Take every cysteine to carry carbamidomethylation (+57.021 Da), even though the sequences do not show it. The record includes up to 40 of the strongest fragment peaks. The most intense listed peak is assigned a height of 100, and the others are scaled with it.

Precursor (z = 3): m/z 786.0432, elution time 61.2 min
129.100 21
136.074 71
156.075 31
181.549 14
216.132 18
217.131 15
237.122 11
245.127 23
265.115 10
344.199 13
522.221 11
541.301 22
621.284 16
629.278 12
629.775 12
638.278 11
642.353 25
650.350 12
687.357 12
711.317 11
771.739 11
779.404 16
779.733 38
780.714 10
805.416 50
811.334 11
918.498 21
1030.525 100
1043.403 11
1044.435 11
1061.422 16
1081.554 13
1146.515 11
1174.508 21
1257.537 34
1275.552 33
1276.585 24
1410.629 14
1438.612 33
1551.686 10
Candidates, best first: {"(-17.03)-QENQDGRYSLTYIYTGLSKH": "90%"}
Modifications: cyclisation to pyroglutamate on the N-terminus | Theoretical neutral mass: 2355.1131 Da | Precursor mass error: -2.3 ppm | Intensity explained: 57% | Bond coverage: 9 of 19 | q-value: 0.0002 | From protein: Zinc-alpha-2-glycoprotein (AZGP1, P25311) | Organism: Homo sapiens | Order not fixed by the main ion series: Q1-R7, Y8-S9, G16-K19
Peak identities:
y1+	156.08
y5+	541.30
y6+	642.35
y7+	805.42
y8+	918.50
y9+	1081.55
b7+	811.33
b9+	1061.42
b10+	1174.51
b11+	1275.55
b11++	638.28
b12+	1438.61
b13+	1551.69
b9-H2O+	1043.40
b11-H2O+	1257.54
b11-H2O++	629.28
b11-NH3++	629.78
a10+	1146.52
int. SK	216.13
int. TY-CO	237.12
int. TY	265.12
Imm-Y	136.07

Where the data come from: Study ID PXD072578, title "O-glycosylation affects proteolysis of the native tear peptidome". Source organism: Homo sapiens. Recorded for this sample: material: tear fluid; extract: endogenous peptides (10 kDa filtrate). Which protease was used? None; the peptides were measured undigested. For these measurements the instrument was Orbitrap Eclipse and fragmentation was done by HCD.